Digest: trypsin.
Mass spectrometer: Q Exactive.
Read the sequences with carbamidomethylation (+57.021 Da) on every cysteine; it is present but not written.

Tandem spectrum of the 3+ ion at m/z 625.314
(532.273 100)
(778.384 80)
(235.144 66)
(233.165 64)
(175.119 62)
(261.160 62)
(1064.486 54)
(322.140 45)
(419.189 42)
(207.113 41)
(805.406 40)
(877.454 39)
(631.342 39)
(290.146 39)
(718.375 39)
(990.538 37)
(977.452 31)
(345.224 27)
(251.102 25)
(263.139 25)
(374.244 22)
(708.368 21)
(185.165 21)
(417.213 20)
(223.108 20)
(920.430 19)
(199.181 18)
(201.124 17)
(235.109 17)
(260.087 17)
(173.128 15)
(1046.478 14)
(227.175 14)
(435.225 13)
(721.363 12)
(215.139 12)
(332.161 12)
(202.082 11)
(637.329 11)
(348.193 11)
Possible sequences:
1. YVSYALLSGDSSVLEDR: 99%
Modifications: none; Calculated monoisotopic mass: 1872.9105 Da; Cleavages seen: 11 of 16; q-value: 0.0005; Neutral mass: 1872.920 Da; Residues whose order the peaks leave open: Y1-V2, S3-L7
Fragment matches: {"y4": 532.273, "a2": 235.144, "y1": 175.119, "y10": 1064.486, "internal-SYA": 322.140, "y3": 419.189, "internal-YA-CO": 207.113, "y7": 805.406, "y5": 631.342, "y2": 290.146, "y6": 718.375, "y9": 977.452, "internal-SY": 251.102, "b2": 263.139, "internal-SY-CO": 223.108, "y8": 920.430, "internal-LL-CO": 199.181, "internal-LS": 201.124, "internal-YA": 235.109, "internal-SGD": 260.087, "internal-LS-CO": 173.128, "y10-H2O": 1046.478, "internal-LL": 227.175, "internal-SYAL": 435.225, "b3-H2O": 332.161, "internal-YAL": 348.193}